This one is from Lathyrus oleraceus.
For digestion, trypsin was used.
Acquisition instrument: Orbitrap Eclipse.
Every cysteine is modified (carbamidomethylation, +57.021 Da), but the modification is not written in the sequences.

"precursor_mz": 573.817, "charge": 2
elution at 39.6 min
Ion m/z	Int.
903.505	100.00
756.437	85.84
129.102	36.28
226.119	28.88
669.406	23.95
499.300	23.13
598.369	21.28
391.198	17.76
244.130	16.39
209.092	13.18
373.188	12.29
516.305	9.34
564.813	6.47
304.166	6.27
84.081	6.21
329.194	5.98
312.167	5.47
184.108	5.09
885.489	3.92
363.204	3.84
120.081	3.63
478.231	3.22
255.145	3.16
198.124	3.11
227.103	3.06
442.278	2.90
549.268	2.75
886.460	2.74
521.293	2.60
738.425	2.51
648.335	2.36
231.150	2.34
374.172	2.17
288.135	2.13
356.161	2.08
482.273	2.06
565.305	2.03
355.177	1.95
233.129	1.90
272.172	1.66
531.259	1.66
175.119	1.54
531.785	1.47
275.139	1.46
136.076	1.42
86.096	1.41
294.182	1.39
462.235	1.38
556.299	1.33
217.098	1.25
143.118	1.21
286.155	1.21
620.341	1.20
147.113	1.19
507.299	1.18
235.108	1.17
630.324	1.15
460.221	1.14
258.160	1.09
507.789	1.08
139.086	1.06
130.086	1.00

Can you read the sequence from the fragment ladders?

The precursor m/z of 573.817 at charge 2+ translates to a neutral mass of 1145.619 Da.

y series, read from the C-terminus, starting from water plus a proton (19.018):
y1 175.119: +156.101 = R
y2 272.172: +97.053 = P
y3 329.194: +57.022 = G
y4 442.278: +113.084 = L/I
y5 499.300: +57.022 = G
y6 598.369: +99.069 = V
y7 669.406: +71.037 = A
y8 756.437: +87.031 = S
y9 903.505: +147.068 = F
The whole peptide (MH+) lies 243.12 above the last y ion, matching perhaps D + K, or R + S (order unknown)

Reading from the N-terminal end, the b series starts at a proton (1.007):
b2 244.130: +243.123 = perhaps D + K, or R + S (order unknown)
b3 391.198: +147.068 = F
b4 478.231: +87.033 = S
b5 549.268: +71.037 = A
b6 648.335: +99.067 = V

That gives [243.123]FSAVGLGPR; these steps do not settle the rest. L stands for leucine or isoleucine, which have the same mass.

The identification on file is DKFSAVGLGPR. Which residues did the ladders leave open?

243.123 = DK (calculated 243.122)
Whole peptide: calculated 1145.619 Da, measured 1145.619.

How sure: 0.99
Interpreted peaks:
84.081: Imm-K-NH3
86.096: Imm-L/I
120.081: Imm-F
175.119: y1
217.098: int FS-H2O
226.119: b2-H2O
227.103: b2-NH3
235.108: int FS
244.130: b2
255.145: y2-NH3
272.172: y2
275.139: b5^2
312.167: y3-NH3
329.194: y3
363.204: a3
373.188: b3-H2O
374.172: b3-NH3
391.198: b3
442.278: y4
460.221: b4-H2O
478.231: b4
482.273: y5-NH3
499.300: y5
507.299: y10-H2O^2
507.789: y10-NH3^2
516.305: y10^2
531.259: b5-H2O
549.268: b5
564.813: p-H2O^2
565.305: p-NH3^2
598.369: y6
620.341: a6
630.324: b6-H2O
648.335: b6
669.406: y7
738.425: y8-H2O
756.437: y8
885.489: y9-H2O
903.505: y9